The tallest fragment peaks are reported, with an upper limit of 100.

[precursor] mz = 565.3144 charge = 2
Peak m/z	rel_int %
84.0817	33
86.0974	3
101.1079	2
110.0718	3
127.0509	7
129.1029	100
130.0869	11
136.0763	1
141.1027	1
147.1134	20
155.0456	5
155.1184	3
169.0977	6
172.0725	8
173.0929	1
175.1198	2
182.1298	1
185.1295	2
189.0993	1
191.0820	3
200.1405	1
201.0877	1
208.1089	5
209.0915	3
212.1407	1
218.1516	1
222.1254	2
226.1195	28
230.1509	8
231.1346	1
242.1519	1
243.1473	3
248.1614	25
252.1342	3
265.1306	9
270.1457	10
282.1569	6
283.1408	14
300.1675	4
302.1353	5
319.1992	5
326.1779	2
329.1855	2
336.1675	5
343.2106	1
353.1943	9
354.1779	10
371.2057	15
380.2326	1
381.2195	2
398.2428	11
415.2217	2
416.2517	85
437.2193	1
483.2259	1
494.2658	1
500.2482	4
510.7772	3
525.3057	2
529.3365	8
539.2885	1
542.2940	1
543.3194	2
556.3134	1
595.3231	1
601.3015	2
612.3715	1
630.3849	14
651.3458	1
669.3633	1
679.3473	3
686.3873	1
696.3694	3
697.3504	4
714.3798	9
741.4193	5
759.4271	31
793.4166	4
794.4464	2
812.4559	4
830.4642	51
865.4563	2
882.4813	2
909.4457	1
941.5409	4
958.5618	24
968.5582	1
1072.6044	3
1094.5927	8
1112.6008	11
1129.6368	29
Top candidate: GNKAETLPATK (0.99)
Mods: none
Calculated mass: 1128.6139 Da
Mass error: +0.3 ppm
Share of listed intensity explained: 79%
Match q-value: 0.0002
Protein: Phosphate-binding protein (pstS1, A0ABY3Z5U7)
Organism: Streptomyces rimosus
Residues whose order the peaks leave open: none
Ion assignments:
129.1029  y1-H2O
416.2517  y4
830.4642  y8
84.0817  immonium K-NH3
759.4271  y7
248.1614  y2
958.5618  y9
147.1134  y1
371.2057  b4
630.3849  y6
283.1408  b3-NH3
130.0869  y1-NH3
398.2428  y4-H2O
270.1457  int. PAT
354.1779  b4-NH3
714.3798  b7
353.1943  b4-H2O
230.1509  y2-H2O
529.3365  y5
172.0725  b2
169.0977  int. PA
282.1569  b3-H2O
741.4193  y7-H2O
302.1353  int. AET
155.0456  b2-NH3
319.1992  y3
941.5409  y9-NH3
500.2482  b5
300.1675  b3
793.4166  b8-H2O
697.3504  b7-NH3
812.4559  y8-H2O
252.1342  int. PAT-H2O
243.1473  int. NK
1072.6044  y10
86.0974  immonium L/I
696.3694  b7-H2O
101.1079  immonium K
329.1855  int. KAE
415.2217  int. AETL
601.3015  b6
483.2259  b5-NH3
200.1405  int. KA
612.3715  y6-H2O
141.1027  int. PA-CO
556.3134  precursor-H2O²⁺
343.2106  a4
173.0929  int. AT
686.3873  a7
231.1346  y2-NH3
201.0877  int. AE

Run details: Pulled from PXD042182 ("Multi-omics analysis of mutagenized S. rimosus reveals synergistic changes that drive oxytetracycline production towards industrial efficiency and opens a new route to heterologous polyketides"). Sample species: Streptomyces rimosus subsp. rimosus. Conditions of this sample: material: cells. Proteins were subjected to digestion with trypsin. Instrument = Q Exactive HF. Multiply charged fragments may be listed at their singly charged m/z, since the data were charge-deconvoluted.